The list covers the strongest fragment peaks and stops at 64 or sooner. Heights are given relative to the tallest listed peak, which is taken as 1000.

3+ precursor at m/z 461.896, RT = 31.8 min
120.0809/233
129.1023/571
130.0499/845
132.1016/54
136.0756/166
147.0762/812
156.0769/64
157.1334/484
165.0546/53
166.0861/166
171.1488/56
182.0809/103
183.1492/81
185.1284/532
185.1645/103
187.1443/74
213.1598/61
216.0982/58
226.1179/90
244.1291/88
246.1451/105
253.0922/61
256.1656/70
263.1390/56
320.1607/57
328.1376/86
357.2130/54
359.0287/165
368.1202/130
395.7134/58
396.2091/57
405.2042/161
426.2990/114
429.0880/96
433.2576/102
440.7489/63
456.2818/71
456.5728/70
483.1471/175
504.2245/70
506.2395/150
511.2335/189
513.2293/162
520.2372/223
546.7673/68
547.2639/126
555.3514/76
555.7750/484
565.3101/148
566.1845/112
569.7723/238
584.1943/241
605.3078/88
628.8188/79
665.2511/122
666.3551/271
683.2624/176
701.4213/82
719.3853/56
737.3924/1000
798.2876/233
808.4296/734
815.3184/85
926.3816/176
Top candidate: DDHDTVDKIVVQ
Conf.: confident, 99%
Also possible: -
Backbone bonds with an ion: 9 of 11; Species: Homo sapiens; Specificity: one end was not made by the enzyme
Interpreted peaks: y1 147.0762 | y2 246.1451 | y6 701.4213 | b3 368.1202 | b4 483.1471 | b5 584.1943 | b6 683.2624 | b7 798.2876 | b8 926.3816 | b9²⁺ 520.2372 | b10²⁺ 569.7723 | y1-NH3 130.0499 | b5-H2O 566.1845 | b6-H2O 665.2511 | b9-H2O²⁺ 511.2335 | internal DKI 357.2130 | internal VDKI 456.2818

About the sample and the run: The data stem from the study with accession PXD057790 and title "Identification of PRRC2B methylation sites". Organism of origin: Homo sapiens. Recorded for this sample: strain: HEK 293T; extract: chymotrypsin digest. The protease used was chymotrypsin. Instrument and fragmentation method: Q Exactive, HCD.